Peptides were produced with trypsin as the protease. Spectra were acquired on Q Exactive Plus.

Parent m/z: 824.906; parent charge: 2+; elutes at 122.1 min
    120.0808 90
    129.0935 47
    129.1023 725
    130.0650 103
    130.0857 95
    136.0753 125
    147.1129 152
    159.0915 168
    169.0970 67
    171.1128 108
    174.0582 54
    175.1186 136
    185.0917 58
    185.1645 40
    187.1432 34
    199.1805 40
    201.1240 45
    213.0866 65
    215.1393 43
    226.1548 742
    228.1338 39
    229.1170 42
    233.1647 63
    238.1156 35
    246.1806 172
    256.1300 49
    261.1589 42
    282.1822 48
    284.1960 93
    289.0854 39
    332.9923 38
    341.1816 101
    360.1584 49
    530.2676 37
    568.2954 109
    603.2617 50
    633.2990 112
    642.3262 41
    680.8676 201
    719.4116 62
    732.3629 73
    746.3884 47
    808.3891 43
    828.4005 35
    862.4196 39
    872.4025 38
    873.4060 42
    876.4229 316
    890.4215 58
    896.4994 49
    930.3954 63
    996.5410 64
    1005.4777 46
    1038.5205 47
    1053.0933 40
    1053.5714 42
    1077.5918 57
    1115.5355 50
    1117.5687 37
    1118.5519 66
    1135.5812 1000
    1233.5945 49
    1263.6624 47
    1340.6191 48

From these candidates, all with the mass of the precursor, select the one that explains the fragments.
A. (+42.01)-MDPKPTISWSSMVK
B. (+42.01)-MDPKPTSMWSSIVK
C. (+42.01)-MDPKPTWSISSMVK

B, namely (+42.01)-MDPKPTSMWSSIVK.

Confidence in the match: 0.99
Peak annotations:
129.1023	y1-18
130.0857	y1-17
147.1129	y1
159.0915	Imm-W
174.0582	b1
246.1806	y2
289.0854	b2
341.1816	int DPK
568.2954	y10^2+
603.2617	int PTSMW
642.3262	int PKPTSM
680.8676	y12^2+
719.4116	y6
930.3954	b8
1038.5205	y9
1117.5687	y10-18
1118.5519	y10-17
1135.5812	y10
1263.6624	y11